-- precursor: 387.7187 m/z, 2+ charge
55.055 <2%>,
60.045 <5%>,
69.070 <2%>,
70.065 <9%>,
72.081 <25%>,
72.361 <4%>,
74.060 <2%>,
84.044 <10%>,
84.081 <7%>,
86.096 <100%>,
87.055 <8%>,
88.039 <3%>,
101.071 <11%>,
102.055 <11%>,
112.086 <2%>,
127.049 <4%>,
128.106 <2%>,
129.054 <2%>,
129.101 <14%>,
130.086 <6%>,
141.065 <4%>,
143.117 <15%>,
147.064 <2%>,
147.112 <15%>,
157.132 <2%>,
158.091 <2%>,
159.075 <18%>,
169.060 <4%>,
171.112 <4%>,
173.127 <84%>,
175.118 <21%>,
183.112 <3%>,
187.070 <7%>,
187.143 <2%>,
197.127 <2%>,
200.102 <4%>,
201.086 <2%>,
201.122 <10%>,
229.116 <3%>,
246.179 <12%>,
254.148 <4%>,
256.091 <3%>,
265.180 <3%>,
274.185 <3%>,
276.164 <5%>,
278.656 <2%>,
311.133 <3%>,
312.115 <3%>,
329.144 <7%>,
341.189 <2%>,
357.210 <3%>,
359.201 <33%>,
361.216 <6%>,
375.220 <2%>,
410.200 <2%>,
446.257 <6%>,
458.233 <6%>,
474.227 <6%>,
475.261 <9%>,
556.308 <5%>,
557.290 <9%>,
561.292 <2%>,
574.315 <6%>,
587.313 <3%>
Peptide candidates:
* SLQAEVK: almost certain
Modified residues: none | Elemental formula: C33H59N9O12 | Calculated mass: 773.4283 Da | Matched intensity: 63% | Bond coverage: 5 of 6 | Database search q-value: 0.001 | From protein: Antitoxin FitA-like ribbon-helix-helix domain-containing protein (NITMOv2_2790, A0A0K2GEA6) | Position in protein: 27-33 | Measured neutral mass: 773.423 Da
Peak identities: 86.096 imm(L/I); 173.127 a2; 72.081 imm(V); 147.112 y1; 129.101 y1-H2O; 246.179 y2; 101.071 imm(Q); 102.055 imm(E); 201.122 b2; 84.044 imm(E-H2O); 557.290 y5-NH3; 84.081 imm(K-NH3); 329.144 int(QAE); 446.257 y4; 130.086 y1-NH3; 574.315 y5; 60.045 a1; 556.308 y5-H2O; 200.102 int(QA); 311.133 int(QAE-H2O); 229.116 int(EV); 357.210 y3-H2O; 183.112 b2-H2O; 201.086 int(AE); 375.220 y3; 278.656 y5-H2O^2

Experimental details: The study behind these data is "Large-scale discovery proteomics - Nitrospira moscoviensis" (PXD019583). Biological source: Nitrospira moscoviensis. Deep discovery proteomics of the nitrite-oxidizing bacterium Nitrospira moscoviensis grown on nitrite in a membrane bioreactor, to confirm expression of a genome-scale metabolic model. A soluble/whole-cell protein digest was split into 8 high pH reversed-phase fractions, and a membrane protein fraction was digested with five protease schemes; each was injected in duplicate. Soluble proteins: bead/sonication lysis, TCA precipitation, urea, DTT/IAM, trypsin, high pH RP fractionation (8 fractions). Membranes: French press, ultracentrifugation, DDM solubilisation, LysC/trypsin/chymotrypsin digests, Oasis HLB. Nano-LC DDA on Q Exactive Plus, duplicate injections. Sample details: run type: fraction series; strain: M-1; genome: NZ_CP011801.1; material: cells; medium: NOB mineral salts medium with nitrite; setting: membrane bioreactor, steady state; extract: soluble protein fraction, high pH reversed-phase fractionated; fraction: high pH fraction 1. Proteolytic enzyme: trypsin.